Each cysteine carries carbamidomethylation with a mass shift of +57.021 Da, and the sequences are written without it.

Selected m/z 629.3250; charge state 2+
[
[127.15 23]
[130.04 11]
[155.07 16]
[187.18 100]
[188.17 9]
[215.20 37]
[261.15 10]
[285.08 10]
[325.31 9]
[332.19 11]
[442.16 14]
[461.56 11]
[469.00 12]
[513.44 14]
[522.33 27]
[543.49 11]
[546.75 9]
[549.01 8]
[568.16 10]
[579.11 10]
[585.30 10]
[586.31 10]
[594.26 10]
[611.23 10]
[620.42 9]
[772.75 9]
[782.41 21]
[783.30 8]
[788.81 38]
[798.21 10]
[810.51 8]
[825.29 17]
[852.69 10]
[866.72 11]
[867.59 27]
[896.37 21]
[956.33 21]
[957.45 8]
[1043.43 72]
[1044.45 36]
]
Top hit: TLSGTTEVHANK, near certain
Molecular formula: C52H88N16O20 | Theoretical neutral mass: 1256.6361 Da | Mass error: -0.5 ppm | Intensity explained: 53% | Cleavages seen: 7 of 11 | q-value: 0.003 | Neutral mass: 1256.635 Da | Order not fixed by the main ion series: T1-L2, G4-T5, T6-E7, N11-K12
Interpreted peaks:
a2 187.18
y10 1043.43
b2 215.20
y10 13C 1044.45
y10²⁺ 522.33
y9 956.33
b5-H2O 442.16
y4 469.00
y3 332.19
y1-NH3 130.04
y7 798.21
y5 568.16
y2 261.15
prec-H2O²⁺ 620.42
y9 13C 957.45

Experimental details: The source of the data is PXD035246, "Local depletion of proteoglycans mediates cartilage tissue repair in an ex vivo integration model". Organism: Sus scrofa domesticus. Sample details: material: articular cartilage explant; medium: SILAC DMEM with 10% dialyzed FBS, heavy arginine and lysine. Digestion enzyme: trypsin. Acquisition details: instrument Orbitrap Fusion Lumos, fragmentation HCD. Fragment tolerance: 0.5 m/z.